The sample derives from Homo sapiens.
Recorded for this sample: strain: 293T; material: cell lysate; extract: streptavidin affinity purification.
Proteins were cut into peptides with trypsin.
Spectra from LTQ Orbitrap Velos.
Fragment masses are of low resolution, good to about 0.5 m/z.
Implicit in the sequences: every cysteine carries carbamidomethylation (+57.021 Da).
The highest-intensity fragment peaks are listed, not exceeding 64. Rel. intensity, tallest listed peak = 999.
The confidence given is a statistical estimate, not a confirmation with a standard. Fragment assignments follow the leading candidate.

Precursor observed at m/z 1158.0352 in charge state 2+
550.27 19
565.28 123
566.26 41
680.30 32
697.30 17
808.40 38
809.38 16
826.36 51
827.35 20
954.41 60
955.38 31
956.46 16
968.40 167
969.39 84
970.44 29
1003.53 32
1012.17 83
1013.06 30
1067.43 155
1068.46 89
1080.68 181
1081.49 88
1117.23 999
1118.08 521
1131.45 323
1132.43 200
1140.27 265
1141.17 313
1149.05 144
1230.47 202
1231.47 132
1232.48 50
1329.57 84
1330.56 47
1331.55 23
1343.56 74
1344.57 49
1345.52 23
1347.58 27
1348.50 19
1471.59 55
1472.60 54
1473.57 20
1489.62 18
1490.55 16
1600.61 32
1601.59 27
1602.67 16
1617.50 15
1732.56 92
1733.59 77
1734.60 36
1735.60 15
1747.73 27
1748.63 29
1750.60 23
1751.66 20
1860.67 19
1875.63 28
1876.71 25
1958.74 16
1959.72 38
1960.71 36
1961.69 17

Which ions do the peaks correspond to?
565.28: y4, 680.30: y5 +D, 808.40: y6 +Q, 968.40: y7 +C, 1131.45: y8 +Y, 1230.47: y9 +V, 1343.56: y10 +I, 1471.59: y11 +Q, 1600.61: y12 +E, 1747.73: y13 +M[+15.9949], 1012.17: y15(2+) +FQ, 1080.68: y16(2+) +H, 1347.58: b10, 1750.60: b13 +CQD, 550.27: b4-18, 697.30: b5-18, 826.36: b6-18, 954.41: b7-18, 1067.43: b8-18, 1329.57: b10-18, 1489.62: b11-18, 1732.56: b13-18, 1959.72: b15-18, 1149.05: p-18(2+), 809.38: y6 isotope, 969.39: y7 isotope, 1132.43: y8 isotope, 1231.47: y9 isotope, 1344.57: y10 isotope, 1348.50: b10 isotope, 1472.60: y11 isotope, 1601.59: y12 isotope, 1748.63: y13 isotope, 1751.66: b13 isotope

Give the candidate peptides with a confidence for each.
[+42.0106]-LHFQM[+15.9949]EQIVYCQDQVYR - 90%

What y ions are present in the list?
y4, y5, y6, y7, y8, y9, y10, y11, y12, y13, y15 and y16.

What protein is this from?
Interferon-induced GTP-binding protein Mx1 (MX1, P20591), residues 523 to 539.

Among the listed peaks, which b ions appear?
b10 and b13.